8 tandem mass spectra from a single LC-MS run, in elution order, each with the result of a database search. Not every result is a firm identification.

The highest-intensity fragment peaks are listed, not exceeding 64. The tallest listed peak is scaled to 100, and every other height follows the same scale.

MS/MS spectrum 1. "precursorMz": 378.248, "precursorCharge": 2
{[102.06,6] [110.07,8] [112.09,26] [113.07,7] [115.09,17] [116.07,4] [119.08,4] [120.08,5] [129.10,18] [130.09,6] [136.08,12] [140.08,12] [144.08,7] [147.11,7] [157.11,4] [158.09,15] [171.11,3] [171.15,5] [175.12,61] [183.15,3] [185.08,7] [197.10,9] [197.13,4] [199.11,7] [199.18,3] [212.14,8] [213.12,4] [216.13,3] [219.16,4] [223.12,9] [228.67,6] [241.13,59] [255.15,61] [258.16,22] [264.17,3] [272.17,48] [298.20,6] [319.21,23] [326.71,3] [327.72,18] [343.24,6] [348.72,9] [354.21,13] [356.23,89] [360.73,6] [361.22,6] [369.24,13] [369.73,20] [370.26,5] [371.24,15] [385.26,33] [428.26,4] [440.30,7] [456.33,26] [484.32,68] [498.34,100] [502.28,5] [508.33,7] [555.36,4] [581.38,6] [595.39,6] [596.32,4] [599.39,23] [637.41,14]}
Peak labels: 175.12 y1 +R, 385.26 y3 +PL, 371.24 b4, 581.38 b6 +PL, 157.11 y1-H2O, 158.09 y1-NH3, 354.21 b4-NH3, 343.24 a4, 369.24 parent-H2O^2, 369.73 parent-NH3^2, 112.09 R-NH3 immonium
Putative peptide: KKGGPLR
Confidence in the match: weak, 55%
Measured neutral mass: 754.481 Da

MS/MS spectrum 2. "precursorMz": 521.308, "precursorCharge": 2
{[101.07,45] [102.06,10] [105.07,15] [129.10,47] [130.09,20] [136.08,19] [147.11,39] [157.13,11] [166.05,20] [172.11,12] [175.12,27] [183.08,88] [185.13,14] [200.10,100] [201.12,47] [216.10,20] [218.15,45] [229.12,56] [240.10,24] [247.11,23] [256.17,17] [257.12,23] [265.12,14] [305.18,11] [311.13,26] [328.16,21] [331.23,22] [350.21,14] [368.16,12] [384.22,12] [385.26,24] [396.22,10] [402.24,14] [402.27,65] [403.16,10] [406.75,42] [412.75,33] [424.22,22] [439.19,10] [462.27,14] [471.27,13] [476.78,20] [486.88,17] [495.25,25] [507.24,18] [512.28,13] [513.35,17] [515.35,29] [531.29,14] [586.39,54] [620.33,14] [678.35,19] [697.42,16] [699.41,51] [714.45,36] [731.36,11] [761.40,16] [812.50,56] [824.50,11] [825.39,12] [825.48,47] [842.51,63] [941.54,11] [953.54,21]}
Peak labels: 147.11 y1 +K, 218.15 y2 +A, 331.23 y3 +L, 402.27 y4 +A, 515.35 y5 +I, 586.39 y6 +A, 714.45 y7 +Q, 842.51 y8 +Q, 200.10 b2 +AQ, 328.16 b3 +Q, 129.10 y1-H2O, 130.09 y1-NH3, 201.12 y2-NH3, 697.42 y7-NH3, 825.48 y8-NH3, 953.54 y9-NH3, 183.08 b2-NH3, 311.13 b3-NH3, 439.19 b4-NH3, 172.11 a2, 157.13 int AI-CO, 185.13 int AI, 256.17 int AIA, 257.12 int QQ, 384.22 int QAIA, 101.07 Q immonium
Putative peptide: AQQQAIALAK
Confidence in the match: very strong, 99%
Measured neutral mass: 1040.601 Da

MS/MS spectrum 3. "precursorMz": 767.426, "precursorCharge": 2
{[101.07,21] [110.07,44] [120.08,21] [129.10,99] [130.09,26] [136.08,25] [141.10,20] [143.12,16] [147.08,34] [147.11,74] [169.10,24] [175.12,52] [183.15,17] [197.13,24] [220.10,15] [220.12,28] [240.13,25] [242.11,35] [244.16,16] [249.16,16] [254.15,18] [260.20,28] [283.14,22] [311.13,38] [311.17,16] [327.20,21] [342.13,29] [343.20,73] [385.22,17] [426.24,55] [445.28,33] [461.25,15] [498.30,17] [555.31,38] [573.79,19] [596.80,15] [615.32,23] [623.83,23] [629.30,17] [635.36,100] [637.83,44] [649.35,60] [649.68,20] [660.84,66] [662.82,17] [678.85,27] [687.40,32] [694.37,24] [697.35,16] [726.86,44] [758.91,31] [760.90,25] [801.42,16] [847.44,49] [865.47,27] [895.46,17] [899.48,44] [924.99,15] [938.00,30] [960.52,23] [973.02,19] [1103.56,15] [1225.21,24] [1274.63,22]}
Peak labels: 147.11 y1 +K, 260.20 y2 +L, 445.28 y4 +GQ, 687.40 y6 +LE, 899.48 y8 +PD, 385.22 b3 +LRD, 498.30 b4 +L, 635.36 b5 +H, 847.44 b7 +PD, 960.52 b8 +L, 573.79 b10^2 +EG, 1274.63 b11 +Q, 637.83 b11^2, 694.37 b12^2 +L, 129.10 y1-H2O, 130.09 y1-NH3, 758.91 parent-NH3^2, 101.07 Q immonium, 110.07 H immonium
Putative peptide: LRDLHPDLEGQLK
Confidence in the match: very strong, 99%
Measured neutral mass: 1532.837 Da

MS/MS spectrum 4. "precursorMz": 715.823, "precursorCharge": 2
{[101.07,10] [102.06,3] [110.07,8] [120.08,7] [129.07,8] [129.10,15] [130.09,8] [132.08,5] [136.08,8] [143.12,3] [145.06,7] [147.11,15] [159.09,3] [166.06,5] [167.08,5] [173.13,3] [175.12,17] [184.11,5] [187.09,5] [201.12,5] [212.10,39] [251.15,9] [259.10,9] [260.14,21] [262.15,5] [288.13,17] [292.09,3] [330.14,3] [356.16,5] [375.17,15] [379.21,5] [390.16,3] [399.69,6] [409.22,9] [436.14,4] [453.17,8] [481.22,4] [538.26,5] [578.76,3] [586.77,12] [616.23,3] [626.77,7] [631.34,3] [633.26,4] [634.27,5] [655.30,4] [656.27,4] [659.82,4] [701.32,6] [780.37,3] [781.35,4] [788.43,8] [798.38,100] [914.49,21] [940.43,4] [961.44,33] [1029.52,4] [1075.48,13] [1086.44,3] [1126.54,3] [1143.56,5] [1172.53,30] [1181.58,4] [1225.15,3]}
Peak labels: 175.12 y1 +R, 262.15 y2 +S, 409.22 y3 +F, 538.26 y4 +E, 701.32 y5 +Y, 798.38 y6 +P, 399.69 y6^2, 961.44 y7 +Y, 481.22 y7^2, 1075.48 y8 +N, 1172.53 y9 +P, 586.77 y9^2, 145.06 b2 +SG, 259.10 b3 +N, 356.16 b4 +P, 633.26 b6 +NY, 780.37 y6-H2O, 781.35 y6-NH3, 453.17 b5-NH3, 616.23 b6-NH3, 184.11 int NP-CO, 212.10 int NP, 375.17 int PNY, 390.16 int PYE, 102.06 E immonium, 120.08 F immonium, 136.08 Y immonium
Putative peptide: SGNPNYPYEFSR
Confidence in the match: very strong, 99%
Measured neutral mass: 1429.631 Da

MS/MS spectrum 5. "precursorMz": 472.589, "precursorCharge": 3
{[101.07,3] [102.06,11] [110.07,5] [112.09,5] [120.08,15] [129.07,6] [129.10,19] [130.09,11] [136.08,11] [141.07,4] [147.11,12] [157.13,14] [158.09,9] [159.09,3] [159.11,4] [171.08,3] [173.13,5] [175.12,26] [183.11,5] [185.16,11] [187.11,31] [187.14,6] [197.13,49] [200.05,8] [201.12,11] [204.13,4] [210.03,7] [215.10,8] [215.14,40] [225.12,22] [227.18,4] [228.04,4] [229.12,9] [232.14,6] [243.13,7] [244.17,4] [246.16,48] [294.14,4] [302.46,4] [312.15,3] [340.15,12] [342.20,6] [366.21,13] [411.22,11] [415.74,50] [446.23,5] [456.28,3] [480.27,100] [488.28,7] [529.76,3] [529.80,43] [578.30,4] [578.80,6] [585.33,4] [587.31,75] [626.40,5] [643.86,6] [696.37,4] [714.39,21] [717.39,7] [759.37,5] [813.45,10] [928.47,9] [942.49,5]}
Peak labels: 175.12 y1 +R, 246.16 y2 +A, 488.28 y4 +LE, 366.21 y6^2 +SR, 415.74 y7^2 +V, 480.27 y8^2 +E, 529.80 y9^2 +V, 587.31 y10^2 +D, 643.86 y11^2 +L, 243.13 b2 +EL, 928.47 b8, 158.09 y1-NH3, 714.39 y6-NH3, 813.45 y7-NH3, 942.49 y8-NH3, 578.30 y10-H2O^2, 578.80 y10-NH3^2, 225.12 b2-H2O, 340.15 b3-H2O, 102.06 a1, 215.14 a2, 159.11 int VS-CO, 187.11 int VS, 201.12 int LD-CO, 215.10 int DV, 229.12 int LD, 112.09 R-NH3 immonium
Putative peptide: ELDVEVSRLEAR
Confidence in the match: very strong, 99%
Measured neutral mass: 1414.745 Da

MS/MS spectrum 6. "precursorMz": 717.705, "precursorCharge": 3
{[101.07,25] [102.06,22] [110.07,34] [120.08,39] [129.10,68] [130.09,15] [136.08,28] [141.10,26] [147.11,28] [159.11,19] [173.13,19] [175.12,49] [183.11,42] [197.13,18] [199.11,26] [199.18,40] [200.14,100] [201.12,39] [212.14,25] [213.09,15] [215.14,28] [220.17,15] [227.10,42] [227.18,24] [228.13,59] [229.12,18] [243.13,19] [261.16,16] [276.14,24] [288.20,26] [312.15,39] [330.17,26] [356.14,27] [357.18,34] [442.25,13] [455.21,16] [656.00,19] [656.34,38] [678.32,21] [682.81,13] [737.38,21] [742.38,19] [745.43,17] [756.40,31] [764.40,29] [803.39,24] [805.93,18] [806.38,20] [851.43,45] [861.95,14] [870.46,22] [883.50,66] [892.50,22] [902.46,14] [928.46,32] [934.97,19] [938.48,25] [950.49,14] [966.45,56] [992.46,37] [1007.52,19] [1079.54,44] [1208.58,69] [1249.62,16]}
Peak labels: 147.11 y1 +K, 261.16 y2 +N, 745.43 y6, 892.50 y7 +F, 1007.52 y8 +D, 1249.62 y10 +NQ, 938.48 y16^2, 276.14 b2 +M[+15.9949]K, 803.39 b7, 902.46 b8 +V, 129.10 y1-H2O, 130.09 y1-NH3, 212.14 b2-CH4SO, 656.34 b6-H2O, 101.07 Q immonium, 102.06 E immonium, 120.08 F immonium
Putative peptide: M[+15.9949]KGLIDEVNQDFTNRINK
Confidence in the match: strong, 90%
Measured neutral mass: 2150.093 Da
Apparently also in the isolation window: NIEIDSPYEISR, 2+, precursor 718.36. Ions: 175.12 y1, 228.13 b2, 357.18 b3, 851.43 y7, 966.45 y8, 1079.54 y9, 1208.58 y10

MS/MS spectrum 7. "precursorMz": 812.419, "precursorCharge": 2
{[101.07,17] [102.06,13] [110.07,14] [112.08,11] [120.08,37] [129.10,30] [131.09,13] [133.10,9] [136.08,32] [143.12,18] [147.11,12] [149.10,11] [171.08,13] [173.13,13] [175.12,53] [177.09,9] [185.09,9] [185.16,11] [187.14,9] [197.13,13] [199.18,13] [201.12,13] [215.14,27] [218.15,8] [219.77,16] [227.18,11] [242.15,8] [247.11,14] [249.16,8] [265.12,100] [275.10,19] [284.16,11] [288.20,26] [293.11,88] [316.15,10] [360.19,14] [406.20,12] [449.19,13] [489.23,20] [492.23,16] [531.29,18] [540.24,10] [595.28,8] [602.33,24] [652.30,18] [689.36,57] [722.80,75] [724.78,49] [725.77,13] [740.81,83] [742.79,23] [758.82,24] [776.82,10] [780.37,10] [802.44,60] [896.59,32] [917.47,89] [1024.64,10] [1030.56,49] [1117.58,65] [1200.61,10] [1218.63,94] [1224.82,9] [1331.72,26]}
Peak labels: 175.12 y1 +R, 288.20 y2 +L, 531.29 y4 +NE, 602.33 y5 +A, 689.36 y6 +S, 802.44 y7 +L, 917.47 y8 +D, 1030.56 y9 +L, 1117.58 y10 +S, 1218.63 y11 +T, 1331.72 y12 +I, 293.11 b2 +EY, 406.20 b3 +I, 1200.61 y11-H2O, 275.10 b2-H2O, 489.23 b4-H2O, 102.06 a1, 265.12 a2, 173.13 int SL-CO, 187.14 int IT-CO, 197.13 int IT-H2O, 201.12 int SL, 215.14 int IT, 316.15 int SLD, 136.08 Y immonium
Putative peptide: EYITSLDLSANELR
Confidence in the match: very strong, 99%
Measured neutral mass: 1622.823 Da

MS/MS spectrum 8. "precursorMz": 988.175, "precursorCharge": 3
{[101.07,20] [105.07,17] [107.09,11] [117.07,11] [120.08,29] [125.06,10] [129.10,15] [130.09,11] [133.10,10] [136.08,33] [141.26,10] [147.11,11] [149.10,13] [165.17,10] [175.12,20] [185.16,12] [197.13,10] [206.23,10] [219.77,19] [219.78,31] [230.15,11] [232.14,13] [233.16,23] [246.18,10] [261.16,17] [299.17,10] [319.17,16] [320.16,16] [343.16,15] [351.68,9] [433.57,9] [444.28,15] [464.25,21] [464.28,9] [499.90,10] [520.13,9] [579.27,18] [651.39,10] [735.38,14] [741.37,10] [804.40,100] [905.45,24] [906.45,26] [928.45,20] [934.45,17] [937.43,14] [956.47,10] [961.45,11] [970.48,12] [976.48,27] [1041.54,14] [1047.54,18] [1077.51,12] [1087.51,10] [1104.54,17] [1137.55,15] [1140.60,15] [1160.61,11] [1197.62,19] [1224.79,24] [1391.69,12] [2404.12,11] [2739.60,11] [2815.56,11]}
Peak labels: 175.12 y1 +R, 232.14 y2 +G, 319.17 y3 +S, 804.40 y8, 905.45 y9 +T, 976.48 y10 +A, 1104.54 y11 +Q, 928.45 b9, 1041.54 b10 +I, 1140.60 b11 +V, 1197.62 b12 +G, 1087.51 y11-NH3, 320.16 int VGY, 101.07 Q immonium, 136.08 Y immonium, 906.45 y9 13C
Putative peptide: GERVDGNSLIVGYVIGTQQATPGPAYSGR
Confidence in the match: strong, 90%
Measured neutral mass: 2961.503 Da

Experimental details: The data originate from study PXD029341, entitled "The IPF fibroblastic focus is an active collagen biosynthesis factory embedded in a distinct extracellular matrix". The specimen is from Homo sapiens. The protease used was trypsin. Fragmentation was carried out by HCD, with Q Exactive HF as the instrument.